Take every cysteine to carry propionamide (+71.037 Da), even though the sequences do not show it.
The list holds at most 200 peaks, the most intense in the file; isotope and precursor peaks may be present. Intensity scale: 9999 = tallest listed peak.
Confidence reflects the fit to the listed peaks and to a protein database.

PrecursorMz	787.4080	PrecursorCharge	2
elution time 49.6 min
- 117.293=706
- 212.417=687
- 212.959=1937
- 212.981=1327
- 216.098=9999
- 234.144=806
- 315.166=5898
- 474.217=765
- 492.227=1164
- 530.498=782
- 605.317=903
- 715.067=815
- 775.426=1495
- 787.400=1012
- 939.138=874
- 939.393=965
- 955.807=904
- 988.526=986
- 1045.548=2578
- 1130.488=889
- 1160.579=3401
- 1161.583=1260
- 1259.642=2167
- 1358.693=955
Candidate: SQVVDGGGVGIIEESK, probability 0.99
Modified residues: none
Precursor mass error: +1.2 ppm
Bond coverage: 9 of 15
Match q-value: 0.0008
Observed mass: 1572.801 Da
Termini: one end was not made by the enzyme
Residues whose order the peaks leave open: S1-Q2, G7-V9, G10-I11, S15-K16
Assigned peaks: 216.098 b2+, 234.144 y2+, 315.166 b3+, 474.217 y4-H2O+, 492.227 y4+, 605.317 y5+, 775.426 y7+, 787.400 precursor++, 988.526 y10+, 1045.548 y11+, 1160.579 y12+, 1161.583 y12+ isotope, 1259.642 y13+, 1358.693 y14+

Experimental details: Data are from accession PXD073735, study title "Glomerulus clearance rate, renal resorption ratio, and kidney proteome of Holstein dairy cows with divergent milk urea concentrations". Sample origin: Bos taurus. Recorded for this sample: strain: German Holstein; material: kidney cortex and medulla; medium: total mixed ration, 15% crude protein. Enzymatic digestion was performed using trypsin. The experiment used Q Exactive HF as its mass spectrometer.